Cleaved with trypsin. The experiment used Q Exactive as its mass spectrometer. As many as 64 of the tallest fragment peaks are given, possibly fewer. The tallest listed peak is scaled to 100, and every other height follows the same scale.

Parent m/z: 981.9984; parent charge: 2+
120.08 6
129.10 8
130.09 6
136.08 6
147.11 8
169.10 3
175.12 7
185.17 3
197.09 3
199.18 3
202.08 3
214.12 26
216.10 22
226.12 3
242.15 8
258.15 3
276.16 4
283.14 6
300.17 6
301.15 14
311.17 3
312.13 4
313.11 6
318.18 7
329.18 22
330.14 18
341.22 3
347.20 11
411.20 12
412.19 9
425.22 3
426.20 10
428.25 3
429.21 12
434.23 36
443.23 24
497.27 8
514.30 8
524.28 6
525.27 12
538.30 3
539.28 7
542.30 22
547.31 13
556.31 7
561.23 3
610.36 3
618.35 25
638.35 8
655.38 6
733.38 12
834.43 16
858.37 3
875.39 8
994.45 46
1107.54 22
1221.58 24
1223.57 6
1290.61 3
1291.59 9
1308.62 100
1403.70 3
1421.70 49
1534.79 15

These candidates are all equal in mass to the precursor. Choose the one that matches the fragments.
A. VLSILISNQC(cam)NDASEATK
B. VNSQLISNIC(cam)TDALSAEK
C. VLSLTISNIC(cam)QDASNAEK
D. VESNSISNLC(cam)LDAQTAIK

B
Matched fragment ions of the b and y series: 1 for A, 19 for B, 3 for C and 1 for D.

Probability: 0.99
Fragment annotation: {"y1": 147.11, "y2": 276.16, "y3": 347.20, "y4": 434.23, "y5": 547.31, "y6": 618.35, "y7": 733.38, "y8": 834.43, "y9": 994.45, "y10": 1107.54, "y11": 1221.58, "y12": 1308.62, "y13": 1421.70, "y14": 1534.79, "b2": 214.12, "b3": 301.15, "b4": 429.21, "b5": 542.30, "b6": 655.38, "y1-H2O": 129.10, "y1-NH3": 130.09, "y2-H2O": 258.15, "y3-H2O": 329.18, "y12-H2O": 1290.61, "y12-NH3": 1291.59, "y13-H2O": 1403.70, "b2-NH3": 197.09, "b3-H2O": 283.14, "b4-H2O": 411.20, "b4-NH3": 412.19, "b5-H2O": 524.28, "b5-NH3": 525.27, "b6-NH3": 638.35, "a5": 514.30, "int NS": 202.08, "int SQ": 216.10, "int QL": 242.15, "int NSQ-H2O": 312.13, "int NSQ": 330.14, "int LISN": 428.25, "int NSQL": 443.23}